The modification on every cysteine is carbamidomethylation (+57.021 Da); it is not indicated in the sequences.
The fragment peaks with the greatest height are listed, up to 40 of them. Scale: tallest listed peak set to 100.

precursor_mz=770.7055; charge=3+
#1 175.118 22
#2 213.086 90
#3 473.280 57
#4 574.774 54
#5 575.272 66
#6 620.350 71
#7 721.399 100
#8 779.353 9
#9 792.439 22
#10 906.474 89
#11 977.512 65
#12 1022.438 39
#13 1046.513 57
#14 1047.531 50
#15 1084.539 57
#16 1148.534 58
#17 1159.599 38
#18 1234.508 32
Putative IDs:
* FGLGCMLDQPDVANATFGLGAR (90%)
Chemical formula: C100H156N28O31S2; Mass error: +0.6 ppm; Explained intensity: 61%; Source protein: Carboxylesterase (estC, Q88NS7); Position in protein: 310-331; Protein's organism: Pseudomonas putida
Peak identities: 175.118 is y1, 213.086 is internal-PD, 473.280 is y5, 620.350 is y6, 721.399 is y7, 779.353 is b7, 792.439 is y8, 906.474 is y9, 977.512 is y10, 1022.438 is b9, 1234.508 is b11

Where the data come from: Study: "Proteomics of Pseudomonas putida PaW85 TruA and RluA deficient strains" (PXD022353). Source organism: Pseudomonas putida KT2440. The sample: strain: PaW85 (KT2440 isogenic); material: whole cells; genotype: truA deletion; medium: M9 glucose + casamino acids; time: mid-log phase. The protease here was trypsin. Instrument for these spectra: LTQ Orbitrap XL.